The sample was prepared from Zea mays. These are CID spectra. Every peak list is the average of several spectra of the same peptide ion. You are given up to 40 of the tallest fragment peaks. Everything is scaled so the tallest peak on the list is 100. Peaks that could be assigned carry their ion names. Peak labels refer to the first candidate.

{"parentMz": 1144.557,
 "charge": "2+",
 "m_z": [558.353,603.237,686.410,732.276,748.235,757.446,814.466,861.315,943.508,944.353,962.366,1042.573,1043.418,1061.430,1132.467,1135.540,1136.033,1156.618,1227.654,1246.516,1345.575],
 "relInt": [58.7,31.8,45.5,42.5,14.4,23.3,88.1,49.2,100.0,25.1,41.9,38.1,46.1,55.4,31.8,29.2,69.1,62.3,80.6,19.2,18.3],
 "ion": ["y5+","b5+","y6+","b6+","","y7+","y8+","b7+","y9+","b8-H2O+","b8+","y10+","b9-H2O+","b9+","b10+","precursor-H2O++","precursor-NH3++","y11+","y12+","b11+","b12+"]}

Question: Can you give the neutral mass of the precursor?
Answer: It comes to 2287.099 Da, via (m/z − 1.00728) × 2.

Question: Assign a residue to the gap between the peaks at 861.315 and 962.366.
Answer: Between the peaks lies a gap of 101.051, matching threonine (T), for which the residue mass is 101.048.

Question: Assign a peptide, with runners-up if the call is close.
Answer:
* IDENMEETVANVEGAQGQLLK | 99%